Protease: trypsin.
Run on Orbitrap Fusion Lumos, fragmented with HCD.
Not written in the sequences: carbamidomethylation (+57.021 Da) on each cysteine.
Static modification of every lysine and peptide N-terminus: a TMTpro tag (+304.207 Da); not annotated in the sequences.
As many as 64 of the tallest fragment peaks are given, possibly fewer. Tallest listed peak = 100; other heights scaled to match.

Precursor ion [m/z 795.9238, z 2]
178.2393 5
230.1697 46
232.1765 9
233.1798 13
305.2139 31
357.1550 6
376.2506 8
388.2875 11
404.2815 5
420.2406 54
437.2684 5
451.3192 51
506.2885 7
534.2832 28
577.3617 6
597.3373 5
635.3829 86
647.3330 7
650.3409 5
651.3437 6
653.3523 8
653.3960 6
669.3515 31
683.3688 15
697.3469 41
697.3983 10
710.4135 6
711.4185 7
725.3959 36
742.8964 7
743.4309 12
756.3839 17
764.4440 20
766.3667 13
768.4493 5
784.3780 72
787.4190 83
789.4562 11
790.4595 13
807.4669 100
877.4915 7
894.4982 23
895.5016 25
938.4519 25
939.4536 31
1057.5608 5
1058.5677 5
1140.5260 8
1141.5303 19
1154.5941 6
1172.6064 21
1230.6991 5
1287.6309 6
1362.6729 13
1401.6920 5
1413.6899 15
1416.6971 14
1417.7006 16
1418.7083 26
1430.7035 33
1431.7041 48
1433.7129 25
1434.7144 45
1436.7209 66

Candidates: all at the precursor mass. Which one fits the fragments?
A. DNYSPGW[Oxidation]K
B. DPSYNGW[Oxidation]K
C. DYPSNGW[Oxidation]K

A, which is DNYSPGW[Oxidation]K.

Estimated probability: 90%
Annotated peaks: y1 at 451.3192 | y2 at 653.3960 | y3 at 710.4135 | y4 at 807.4669 | y5 at 894.4982 | y6 at 1057.5608 | b1 at 420.2406 | b2 at 534.2832 | b3 at 697.3469 | b4 at 784.3780 | b6 at 938.4519 | b7 at 1140.5260 | y2-H2O at 635.3829 | y4-H2O at 789.4562 | b4-H2O at 766.3667 | a2 at 506.2885 | a3 at 669.3515 | a4 at 756.3839 | int. PGW[Oxidation] at 357.1550 | intact tag at 305.2139 | y5 M+1 at 895.5016 | y6 M+1 at 1058.5677